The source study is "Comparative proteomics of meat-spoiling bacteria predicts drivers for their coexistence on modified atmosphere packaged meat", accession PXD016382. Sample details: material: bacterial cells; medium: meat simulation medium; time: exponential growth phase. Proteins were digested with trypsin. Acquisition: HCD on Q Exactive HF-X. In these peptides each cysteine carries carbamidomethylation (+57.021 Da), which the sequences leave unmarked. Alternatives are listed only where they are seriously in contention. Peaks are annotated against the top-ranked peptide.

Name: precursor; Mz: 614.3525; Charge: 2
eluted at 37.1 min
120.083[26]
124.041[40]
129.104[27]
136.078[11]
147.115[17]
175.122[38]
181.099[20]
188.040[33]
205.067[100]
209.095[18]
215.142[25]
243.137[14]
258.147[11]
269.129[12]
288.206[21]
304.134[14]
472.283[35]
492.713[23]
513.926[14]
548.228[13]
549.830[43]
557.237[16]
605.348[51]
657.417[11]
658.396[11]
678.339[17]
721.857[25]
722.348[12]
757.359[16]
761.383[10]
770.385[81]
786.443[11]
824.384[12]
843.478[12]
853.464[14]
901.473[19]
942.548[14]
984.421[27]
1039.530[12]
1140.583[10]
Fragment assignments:
y1+: 175.122
y2+: 288.206
y6+: 657.417
y8+: 843.478
y9+: 942.548
y10++: 549.830
b2-NH3+: 269.129
parent-H2O++: 605.348
First choice: ERVGELAANIR
Confidence: very strong, 99%
Also possible: none
Mass error: +14.1 ppm
Intensity explained: 22%
Cleavages seen: 6 of 10
Precursor neutral mass: 1226.690 Da
Stretches of unproven order: G4-E5, L6-N9
Looks chimeric with: GM[Oxidation]VPSGASTGEHEAVELR, charge 3, m/z 614.97; its peaks: b2+ 205.067, b3+ 304.134, y7+ 853.464, y9+ 1039.530, y10+ 1140.583